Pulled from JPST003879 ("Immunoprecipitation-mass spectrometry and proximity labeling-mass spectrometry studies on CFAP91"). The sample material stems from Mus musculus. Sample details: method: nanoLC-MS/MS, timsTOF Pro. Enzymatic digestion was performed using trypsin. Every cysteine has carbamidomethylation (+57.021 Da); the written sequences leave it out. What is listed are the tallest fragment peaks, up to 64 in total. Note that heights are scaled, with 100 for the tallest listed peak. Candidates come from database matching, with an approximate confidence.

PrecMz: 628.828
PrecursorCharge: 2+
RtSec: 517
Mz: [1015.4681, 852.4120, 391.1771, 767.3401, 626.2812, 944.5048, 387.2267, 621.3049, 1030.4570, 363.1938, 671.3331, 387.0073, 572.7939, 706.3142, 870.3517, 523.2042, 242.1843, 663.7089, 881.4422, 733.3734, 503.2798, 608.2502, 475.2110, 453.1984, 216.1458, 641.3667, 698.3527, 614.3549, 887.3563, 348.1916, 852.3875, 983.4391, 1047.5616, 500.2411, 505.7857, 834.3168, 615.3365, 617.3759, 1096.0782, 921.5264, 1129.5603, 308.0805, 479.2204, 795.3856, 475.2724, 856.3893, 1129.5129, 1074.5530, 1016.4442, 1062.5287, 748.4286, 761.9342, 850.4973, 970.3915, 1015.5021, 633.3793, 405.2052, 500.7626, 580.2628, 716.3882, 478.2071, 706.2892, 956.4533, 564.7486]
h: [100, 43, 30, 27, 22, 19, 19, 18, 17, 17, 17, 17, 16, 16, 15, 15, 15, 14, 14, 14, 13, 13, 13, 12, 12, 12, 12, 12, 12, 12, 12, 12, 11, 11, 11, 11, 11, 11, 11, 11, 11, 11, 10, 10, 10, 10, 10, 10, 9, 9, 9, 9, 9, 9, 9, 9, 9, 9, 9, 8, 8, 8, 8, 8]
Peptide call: KIYGGLFSEDK, near certain
Theoretical neutral mass: 1255.6449 Da | Explained intensity: 27% | Cleavages seen: 5 of 10 | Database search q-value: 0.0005 | Measured neutral mass: 1255.641 Da
Marked peaks:
1015.4681	y9
852.4120	y8
391.1771	y3
242.1843	b2
608.2502	y5-NH3
614.3549	b6-H2O
348.1916	LFS internal
615.3365	b6-NH3
795.3856	y7
478.2071	y4